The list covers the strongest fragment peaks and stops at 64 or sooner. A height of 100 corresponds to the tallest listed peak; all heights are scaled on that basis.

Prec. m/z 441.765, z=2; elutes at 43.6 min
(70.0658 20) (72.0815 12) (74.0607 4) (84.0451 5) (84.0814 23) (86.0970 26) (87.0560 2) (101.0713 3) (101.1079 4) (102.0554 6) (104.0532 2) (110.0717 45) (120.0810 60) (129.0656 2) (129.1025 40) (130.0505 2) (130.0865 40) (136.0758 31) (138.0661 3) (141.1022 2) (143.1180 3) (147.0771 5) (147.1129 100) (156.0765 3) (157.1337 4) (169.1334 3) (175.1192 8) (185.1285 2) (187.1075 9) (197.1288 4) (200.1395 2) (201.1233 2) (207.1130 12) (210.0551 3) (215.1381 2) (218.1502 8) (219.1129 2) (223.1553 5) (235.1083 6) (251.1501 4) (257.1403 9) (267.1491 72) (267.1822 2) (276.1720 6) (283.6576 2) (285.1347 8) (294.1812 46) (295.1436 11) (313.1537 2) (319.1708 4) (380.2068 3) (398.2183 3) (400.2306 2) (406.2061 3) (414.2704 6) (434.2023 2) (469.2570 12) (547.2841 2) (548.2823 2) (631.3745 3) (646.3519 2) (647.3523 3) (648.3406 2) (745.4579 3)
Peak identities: 147.11 y1, 218.15 y2, 414.27 y4, 745.46 y7, 285.13 b2, 398.22 b3, 469.26 b4, 283.66 b5²⁺, 129.10 y1-H2O, 130.09 y1-NH3, 200.14 y2-H2O, 201.12 y2-NH3, 380.21 b3-H2O, 257.14 a2, 157.13 int. LA-CO, 169.13 int. PV-CO, 185.13 int. LA, 197.13 int. PV, 70.07 imm. P, 72.08 imm. V, 84.08 imm. K-NH3, 86.10 imm. L/I, 101.11 imm. K, 110.07 imm. H, 120.08 imm. F
Assignment: HFLAPVAK, probability 99%
Mods: none; Molecular formula: C43H67N11O9; Calculated monoisotopic mass: 881.5123 Da; Cleavages seen: 7 of 7; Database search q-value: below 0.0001; Measured neutral mass: 881.515 Da; Order taken from the database: none

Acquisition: Species in the dataset: Caenorhabditis elegans and Homo sapiens. Protein digestion was performed with trypsin. Precursors were fragmented using HCD; instrument: Q Exactive HF.